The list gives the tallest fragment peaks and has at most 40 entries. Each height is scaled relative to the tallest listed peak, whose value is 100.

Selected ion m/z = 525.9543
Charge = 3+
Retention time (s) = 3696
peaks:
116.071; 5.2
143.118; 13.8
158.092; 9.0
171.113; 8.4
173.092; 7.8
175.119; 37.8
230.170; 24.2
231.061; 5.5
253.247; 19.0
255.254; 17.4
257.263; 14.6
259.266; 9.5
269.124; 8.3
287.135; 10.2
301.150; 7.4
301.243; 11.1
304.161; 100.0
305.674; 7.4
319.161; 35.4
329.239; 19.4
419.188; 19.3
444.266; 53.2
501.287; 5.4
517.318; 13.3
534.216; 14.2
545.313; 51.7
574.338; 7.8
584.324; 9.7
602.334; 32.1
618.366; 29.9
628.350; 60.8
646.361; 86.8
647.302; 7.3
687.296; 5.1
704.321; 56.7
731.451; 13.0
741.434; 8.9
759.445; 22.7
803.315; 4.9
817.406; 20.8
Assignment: [TMT6plex]-VDTTILGLDDER
Posterior probability: 0.99
Formula: C64[13C]4H115N16[15N]O25
Theoretical neutral mass: 1574.8355 Da
Precursor mass error: +3.6 ppm
Share of listed intensity explained: 79%
Backbone bonds with an ion: 11 of 11
Residues the ladder does not order: none
Assignments: internal LG-28 = 143.118, y1-17 = 158.092, internal LG = 171.113, y1 = 175.119, intact tag = 230.170, internal DD = 231.061, y2-17 = 287.135, a1 = 301.243, y2 = 304.161, b1 = 329.239, y3 = 419.188, b2 = 444.266, a3 = 517.318, y4 = 534.216, b3 = 545.313, a4 = 618.366, b4-18 = 628.350, b4 = 646.361, y5 = 647.302, y6-17 = 687.296, y6 = 704.321, a5 = 731.451, b5-18 = 741.434, b5 = 759.445, y7 = 817.406

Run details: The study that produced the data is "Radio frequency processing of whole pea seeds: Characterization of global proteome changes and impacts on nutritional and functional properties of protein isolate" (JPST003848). Sample from Lathyrus oleraceus subsp. oleraceus. Sample conditions: material: seed protein isolate. Peptides were produced with trypsin as the protease. Instrument | Q Exactive.